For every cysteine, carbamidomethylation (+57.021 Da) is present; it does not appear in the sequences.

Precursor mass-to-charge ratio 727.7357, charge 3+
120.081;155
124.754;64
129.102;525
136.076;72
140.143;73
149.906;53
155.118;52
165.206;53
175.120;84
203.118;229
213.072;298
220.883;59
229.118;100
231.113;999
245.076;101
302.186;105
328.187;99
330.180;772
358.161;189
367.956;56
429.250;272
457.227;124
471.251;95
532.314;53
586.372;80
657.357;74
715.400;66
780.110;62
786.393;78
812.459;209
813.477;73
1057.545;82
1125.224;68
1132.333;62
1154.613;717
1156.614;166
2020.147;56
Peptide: (+26.02)-FGVVLDEIKPSSAPELQAVR
ID confidence: fairly confident
Theoretical neutral mass: 2180.1841 Da; Mass error: +0.5 ppm; Matched intensity: 70%; From protein: Coatomer subunit epsilon (COPE, O14579); Observed mass: 2180.185 Da
Explained peaks:
120.081;155 imm(F)
124.754;64 unknown
129.102;525 unknown
136.076;72 unknown
140.143;73 unknown
149.906;53 unknown
155.118;52 unknown
165.206;53 unknown
175.120;84 y1
203.118;229 a2
213.072;298 unknown
220.883;59 unknown
229.118;100 int(LD)
231.113;999 b2
245.076;101 int(DE)
302.186;105 a3
328.187;99 int(VLD)
330.180;772 b3
358.161;189 int(LDE)
367.956;56 unknown
429.250;272 b4
457.227;124 int(VLDE)
471.251;95 unknown
532.314;53 unknown
586.372;80 y5
657.357;74 b6
715.400;66 y6
780.110;62 unknown
786.393;78 b7
812.459;209 y7
813.477;73 unknown
1057.545;82 y10
1125.224;68 unknown
1132.333;62 unknown
1154.613;717 y11
1156.614;166 unknown
2020.147;56 unknown

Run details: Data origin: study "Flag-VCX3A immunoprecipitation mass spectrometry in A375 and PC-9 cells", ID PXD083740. Organism: Homo sapiens. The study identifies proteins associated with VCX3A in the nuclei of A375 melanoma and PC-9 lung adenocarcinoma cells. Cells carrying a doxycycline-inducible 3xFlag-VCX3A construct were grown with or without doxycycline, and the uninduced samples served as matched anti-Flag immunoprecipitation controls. Recorded for this sample: material: nuclear extract; genotype: doxycycline-inducible 3xFlag-VCX3A; extract: anti-Flag immunoprecipitate. The digesting enzyme was trypsin. Instrument: Q Exactive HF; fragmentation: HCD.